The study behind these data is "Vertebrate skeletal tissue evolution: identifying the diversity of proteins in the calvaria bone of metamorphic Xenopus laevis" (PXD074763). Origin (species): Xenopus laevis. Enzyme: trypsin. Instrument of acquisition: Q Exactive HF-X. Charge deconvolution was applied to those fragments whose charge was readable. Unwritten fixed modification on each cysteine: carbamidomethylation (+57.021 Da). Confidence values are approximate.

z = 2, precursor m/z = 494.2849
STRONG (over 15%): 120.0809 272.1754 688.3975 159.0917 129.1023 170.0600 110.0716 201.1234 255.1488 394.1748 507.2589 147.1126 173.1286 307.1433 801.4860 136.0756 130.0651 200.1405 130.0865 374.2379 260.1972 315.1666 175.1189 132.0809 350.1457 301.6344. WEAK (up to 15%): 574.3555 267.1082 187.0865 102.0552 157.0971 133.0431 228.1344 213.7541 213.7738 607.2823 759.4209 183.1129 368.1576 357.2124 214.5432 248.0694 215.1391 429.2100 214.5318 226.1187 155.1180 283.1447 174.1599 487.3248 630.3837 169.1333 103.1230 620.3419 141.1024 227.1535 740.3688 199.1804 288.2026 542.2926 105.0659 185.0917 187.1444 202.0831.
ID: WINSLNLK
Probability correct: 99%
Modified residues: none | Molecular formula: C46H74N12O12 | Precursor mass error: +0.3 ppm | Matched intensity: 36% | Cleavages seen: 7 of 7 | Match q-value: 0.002 | Neutral mass: 986.555 Da | Order not shown by the fragments: none
What each peak is: {"272.1754": "a2", "688.3975": "y6", "159.0917": "imm W", "129.1023": "y1-H2O", "147.1126": "y1", "801.4860": "y7", "130.0865": "y1-NH3", "374.2379": "y3", "260.1972": "y2", "315.1666": "int INS", "574.3555": "y5", "357.2124": "y3-NH3", "429.2100": "int NSLN", "487.3248": "y4"}